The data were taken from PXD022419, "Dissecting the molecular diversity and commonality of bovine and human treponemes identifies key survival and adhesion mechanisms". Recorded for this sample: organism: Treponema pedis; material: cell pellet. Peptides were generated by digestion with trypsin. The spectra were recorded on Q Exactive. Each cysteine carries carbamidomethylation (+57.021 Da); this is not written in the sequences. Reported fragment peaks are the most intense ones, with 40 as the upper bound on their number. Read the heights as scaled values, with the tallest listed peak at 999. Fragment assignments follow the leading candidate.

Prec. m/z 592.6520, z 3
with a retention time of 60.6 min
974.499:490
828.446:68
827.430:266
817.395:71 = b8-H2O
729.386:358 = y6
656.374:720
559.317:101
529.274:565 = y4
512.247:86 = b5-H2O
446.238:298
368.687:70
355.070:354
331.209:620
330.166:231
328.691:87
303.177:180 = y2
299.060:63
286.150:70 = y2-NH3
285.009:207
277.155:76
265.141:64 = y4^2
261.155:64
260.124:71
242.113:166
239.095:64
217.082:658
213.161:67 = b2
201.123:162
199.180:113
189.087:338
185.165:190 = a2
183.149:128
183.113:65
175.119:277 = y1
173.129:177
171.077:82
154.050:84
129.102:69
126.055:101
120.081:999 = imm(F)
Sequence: VLGEMGFTVITVPEQR [fairly confident]
Monoisotopic mass: 1774.9288 Da
Error: +3.0 ppm
Share of listed intensity explained: 33%
Bonds covered: 5 of 15
Precursor neutral mass: 1774.934 Da
Residues the ladder does not order: V1-L2, G3-I10, T11-V12, P13-E14
Probably mixed in: SEILSATVFGNPIDGVR/3 at m/z 592.32, with b2 217.082, b3 330.166, y3 331.209, y4 446.238, y5 559.317, y6 656.374